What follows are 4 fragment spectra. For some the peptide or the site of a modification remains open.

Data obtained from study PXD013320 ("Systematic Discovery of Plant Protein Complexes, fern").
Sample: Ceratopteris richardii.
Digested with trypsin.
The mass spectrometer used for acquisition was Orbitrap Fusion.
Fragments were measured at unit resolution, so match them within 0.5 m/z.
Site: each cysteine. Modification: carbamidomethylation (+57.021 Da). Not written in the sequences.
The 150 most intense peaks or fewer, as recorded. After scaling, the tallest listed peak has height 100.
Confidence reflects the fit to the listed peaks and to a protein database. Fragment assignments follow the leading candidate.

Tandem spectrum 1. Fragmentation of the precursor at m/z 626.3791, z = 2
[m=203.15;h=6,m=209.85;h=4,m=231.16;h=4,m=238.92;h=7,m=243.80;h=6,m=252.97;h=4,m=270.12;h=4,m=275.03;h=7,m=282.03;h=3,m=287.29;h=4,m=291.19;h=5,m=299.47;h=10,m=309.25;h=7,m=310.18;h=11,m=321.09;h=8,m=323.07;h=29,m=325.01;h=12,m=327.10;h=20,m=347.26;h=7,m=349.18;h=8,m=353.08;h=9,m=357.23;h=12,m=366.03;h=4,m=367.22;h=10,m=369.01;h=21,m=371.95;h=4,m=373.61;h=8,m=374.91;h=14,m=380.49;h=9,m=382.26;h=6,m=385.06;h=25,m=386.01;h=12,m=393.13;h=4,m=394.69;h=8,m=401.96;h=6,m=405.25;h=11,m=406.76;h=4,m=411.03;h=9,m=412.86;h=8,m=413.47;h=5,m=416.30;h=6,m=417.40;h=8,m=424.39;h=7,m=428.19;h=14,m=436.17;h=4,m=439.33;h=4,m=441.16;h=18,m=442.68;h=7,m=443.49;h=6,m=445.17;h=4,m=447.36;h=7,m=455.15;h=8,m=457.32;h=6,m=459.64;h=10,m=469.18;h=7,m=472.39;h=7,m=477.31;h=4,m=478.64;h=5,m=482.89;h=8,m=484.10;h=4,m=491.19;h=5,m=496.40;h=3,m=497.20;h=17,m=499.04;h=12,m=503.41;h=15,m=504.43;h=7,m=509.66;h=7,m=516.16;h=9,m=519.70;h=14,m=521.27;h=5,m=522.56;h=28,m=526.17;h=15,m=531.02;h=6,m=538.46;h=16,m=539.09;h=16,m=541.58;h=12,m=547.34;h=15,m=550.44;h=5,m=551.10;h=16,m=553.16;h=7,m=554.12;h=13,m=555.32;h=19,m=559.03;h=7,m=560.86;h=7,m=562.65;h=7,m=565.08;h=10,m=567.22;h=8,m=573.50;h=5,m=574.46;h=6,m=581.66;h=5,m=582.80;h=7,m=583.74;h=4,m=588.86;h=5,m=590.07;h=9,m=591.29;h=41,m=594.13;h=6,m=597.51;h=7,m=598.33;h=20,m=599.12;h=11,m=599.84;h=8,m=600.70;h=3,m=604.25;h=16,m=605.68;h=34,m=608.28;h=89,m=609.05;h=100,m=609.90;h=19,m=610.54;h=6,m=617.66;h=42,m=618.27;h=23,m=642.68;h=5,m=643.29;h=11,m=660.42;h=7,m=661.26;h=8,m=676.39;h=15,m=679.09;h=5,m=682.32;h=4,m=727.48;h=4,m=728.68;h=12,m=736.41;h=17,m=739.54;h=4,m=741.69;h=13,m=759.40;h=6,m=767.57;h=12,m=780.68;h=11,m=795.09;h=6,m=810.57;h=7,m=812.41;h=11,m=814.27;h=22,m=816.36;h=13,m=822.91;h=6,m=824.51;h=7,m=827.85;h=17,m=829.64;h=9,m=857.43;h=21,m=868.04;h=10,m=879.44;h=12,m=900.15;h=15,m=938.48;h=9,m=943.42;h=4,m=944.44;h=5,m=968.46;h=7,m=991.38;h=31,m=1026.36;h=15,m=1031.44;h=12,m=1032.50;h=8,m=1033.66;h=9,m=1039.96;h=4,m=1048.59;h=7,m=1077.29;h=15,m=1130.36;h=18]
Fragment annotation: -
Match: no reliable match

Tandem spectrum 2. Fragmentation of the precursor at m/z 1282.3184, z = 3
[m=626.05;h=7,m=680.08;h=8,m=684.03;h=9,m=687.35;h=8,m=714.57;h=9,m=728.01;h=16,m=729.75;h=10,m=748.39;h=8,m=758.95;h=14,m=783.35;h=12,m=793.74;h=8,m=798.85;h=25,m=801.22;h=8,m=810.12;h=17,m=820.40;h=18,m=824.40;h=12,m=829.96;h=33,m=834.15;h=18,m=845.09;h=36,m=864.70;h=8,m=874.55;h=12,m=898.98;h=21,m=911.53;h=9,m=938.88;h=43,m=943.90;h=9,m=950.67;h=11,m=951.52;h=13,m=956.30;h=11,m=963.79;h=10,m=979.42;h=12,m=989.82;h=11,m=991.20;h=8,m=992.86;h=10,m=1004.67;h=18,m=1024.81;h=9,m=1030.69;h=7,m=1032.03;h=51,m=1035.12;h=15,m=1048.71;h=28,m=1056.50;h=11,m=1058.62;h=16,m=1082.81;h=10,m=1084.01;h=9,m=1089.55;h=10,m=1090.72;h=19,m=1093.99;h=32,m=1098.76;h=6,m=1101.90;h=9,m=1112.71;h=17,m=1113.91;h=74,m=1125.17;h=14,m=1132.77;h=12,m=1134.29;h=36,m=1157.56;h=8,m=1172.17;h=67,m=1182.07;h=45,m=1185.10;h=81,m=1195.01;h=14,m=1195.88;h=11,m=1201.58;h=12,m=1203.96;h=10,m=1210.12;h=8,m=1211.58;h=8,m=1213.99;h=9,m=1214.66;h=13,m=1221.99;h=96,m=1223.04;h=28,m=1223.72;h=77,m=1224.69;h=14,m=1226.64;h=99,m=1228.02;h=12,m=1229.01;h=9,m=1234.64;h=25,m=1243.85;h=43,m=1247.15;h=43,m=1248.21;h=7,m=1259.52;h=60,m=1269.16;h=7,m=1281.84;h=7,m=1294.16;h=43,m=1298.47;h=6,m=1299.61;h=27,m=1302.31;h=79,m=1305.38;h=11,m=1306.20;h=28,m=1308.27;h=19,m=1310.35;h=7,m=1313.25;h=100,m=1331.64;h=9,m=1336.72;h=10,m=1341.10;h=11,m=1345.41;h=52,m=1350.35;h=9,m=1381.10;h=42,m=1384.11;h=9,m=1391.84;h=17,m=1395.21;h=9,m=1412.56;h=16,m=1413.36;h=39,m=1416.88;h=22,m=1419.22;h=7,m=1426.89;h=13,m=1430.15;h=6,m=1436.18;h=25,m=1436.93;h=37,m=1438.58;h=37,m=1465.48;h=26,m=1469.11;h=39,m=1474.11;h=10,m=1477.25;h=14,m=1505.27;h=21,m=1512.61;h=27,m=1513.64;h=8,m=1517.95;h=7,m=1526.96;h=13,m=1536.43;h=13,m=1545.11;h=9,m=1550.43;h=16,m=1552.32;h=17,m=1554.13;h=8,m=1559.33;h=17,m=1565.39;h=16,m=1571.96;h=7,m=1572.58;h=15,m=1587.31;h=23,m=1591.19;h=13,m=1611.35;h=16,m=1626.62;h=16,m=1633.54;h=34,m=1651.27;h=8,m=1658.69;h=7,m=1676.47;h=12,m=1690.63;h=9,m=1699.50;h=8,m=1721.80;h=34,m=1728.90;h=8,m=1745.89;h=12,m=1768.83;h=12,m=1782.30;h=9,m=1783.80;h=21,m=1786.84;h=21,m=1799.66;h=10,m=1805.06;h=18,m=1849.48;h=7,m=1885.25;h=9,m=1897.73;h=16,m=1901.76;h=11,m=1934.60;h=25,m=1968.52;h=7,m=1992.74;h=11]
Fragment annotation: -
Match: unassigned

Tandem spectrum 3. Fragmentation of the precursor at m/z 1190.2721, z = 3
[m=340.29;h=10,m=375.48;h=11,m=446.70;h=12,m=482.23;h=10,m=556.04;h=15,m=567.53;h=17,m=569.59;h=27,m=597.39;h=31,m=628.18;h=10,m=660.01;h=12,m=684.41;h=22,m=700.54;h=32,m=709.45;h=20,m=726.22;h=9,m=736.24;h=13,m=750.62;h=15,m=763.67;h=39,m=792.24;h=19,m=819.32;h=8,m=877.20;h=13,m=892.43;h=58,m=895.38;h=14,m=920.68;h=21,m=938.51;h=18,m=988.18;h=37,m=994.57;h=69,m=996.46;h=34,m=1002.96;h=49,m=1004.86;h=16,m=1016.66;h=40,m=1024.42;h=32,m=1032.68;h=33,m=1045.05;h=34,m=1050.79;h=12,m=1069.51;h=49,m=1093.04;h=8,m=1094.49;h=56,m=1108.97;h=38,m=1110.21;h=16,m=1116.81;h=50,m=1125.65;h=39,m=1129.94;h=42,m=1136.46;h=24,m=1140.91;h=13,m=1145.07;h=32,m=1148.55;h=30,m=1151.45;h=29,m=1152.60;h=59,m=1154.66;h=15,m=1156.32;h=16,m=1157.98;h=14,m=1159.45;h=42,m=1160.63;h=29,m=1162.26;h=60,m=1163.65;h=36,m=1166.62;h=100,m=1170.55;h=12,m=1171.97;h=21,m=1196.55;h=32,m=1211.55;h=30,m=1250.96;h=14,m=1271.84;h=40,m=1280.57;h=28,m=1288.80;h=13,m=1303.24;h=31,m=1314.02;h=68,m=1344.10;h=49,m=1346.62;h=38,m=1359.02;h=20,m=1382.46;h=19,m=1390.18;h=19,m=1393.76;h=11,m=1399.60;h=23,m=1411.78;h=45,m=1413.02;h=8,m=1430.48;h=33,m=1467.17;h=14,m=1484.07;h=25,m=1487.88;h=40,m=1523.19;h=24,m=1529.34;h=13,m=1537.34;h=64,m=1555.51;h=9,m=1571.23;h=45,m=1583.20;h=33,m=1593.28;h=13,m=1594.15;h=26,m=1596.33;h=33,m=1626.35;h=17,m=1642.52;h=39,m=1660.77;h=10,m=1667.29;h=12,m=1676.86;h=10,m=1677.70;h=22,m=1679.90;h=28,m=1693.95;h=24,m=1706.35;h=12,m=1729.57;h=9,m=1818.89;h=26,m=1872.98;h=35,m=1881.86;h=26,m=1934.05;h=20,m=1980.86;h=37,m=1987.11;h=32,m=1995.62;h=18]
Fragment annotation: 446.70 is y8^2+ | 597.39 is b6 | 700.54 is y13^2+ | 892.43 is y8 | 938.51 is y17^2+ | 996.46 is y18^2+ | 1094.49 is y20^2+ | 1125.65 is b11 | 1157.98 is y21^2+ | 1250.96 is y23^2+ or b23-18^2+ | 1344.10 is y24^2+ | 1390.18 is b26^2+ | 1399.60 is y13 | 1430.48 is y26^2+ | 1593.28 is y29^2+ | 1642.52 is y30^2+ | 1677.70 is y31^2+ | 1693.95 is b16
Match: TLAVIVLDGWGEQVPDQYNAIHVASTPTMDSLK
Reliability: 0.98
Elemental formula: C159H250N40O51S
Calculated mass: 3567.7919 Da
Intensity explained: 18%
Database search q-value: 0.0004
Source protein: phosphoglycerate mutase (2,3-diphosphoglycerate-independent) (KP509_03G047400, A0A8T2V3S1)

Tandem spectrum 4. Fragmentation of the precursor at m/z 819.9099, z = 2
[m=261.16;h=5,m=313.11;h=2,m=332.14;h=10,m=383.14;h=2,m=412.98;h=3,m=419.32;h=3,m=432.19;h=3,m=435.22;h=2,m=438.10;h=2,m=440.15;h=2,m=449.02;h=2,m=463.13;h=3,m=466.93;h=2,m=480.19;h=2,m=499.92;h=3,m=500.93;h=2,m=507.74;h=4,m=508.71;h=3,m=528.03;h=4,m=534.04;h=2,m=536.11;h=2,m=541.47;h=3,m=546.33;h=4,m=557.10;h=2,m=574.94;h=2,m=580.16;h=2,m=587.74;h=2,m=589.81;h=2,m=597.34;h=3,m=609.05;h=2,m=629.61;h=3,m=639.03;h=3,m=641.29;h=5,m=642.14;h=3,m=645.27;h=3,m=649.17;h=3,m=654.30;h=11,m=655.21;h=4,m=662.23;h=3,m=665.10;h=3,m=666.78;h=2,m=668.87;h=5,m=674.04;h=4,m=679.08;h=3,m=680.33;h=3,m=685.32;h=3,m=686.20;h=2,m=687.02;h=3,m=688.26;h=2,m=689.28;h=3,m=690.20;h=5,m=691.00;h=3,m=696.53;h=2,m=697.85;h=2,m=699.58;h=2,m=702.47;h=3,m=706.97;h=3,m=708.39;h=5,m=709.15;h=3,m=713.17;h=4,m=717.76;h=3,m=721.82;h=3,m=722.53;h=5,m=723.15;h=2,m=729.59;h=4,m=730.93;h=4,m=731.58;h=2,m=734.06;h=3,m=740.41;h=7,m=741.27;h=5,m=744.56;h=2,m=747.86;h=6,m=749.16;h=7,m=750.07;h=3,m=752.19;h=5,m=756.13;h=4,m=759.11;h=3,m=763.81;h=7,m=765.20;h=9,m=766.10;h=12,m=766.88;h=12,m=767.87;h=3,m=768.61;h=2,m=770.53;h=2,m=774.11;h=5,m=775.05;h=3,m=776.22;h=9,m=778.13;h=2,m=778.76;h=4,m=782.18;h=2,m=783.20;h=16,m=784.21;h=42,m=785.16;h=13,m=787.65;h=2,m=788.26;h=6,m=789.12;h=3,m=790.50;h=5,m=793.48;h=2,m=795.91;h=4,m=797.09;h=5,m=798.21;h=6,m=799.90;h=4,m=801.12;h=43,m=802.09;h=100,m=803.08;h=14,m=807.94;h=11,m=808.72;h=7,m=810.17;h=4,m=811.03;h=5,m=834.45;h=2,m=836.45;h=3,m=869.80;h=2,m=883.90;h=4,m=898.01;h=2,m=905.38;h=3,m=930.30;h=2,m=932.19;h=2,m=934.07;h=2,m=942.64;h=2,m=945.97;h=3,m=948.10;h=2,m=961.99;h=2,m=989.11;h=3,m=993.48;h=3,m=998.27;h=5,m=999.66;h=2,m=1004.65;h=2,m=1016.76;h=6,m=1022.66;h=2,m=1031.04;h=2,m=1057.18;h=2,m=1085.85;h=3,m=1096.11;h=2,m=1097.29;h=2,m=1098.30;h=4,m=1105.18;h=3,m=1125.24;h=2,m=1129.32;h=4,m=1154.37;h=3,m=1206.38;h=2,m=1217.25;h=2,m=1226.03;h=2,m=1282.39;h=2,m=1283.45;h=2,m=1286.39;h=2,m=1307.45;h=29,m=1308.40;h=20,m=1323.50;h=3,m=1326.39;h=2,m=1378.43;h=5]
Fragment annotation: 261.16 is b2 | 332.14 is b3 | 654.30 is y11^2+ | 1307.45 is y11 | 1308.40 is y11 13C
Match: M(ox)IAPIVDEIAEMYK
Reliability: 0.85
Elemental formula: C73H119N15O23S2
Calculated mass: 1637.8045 Da
Intensity explained: 10%
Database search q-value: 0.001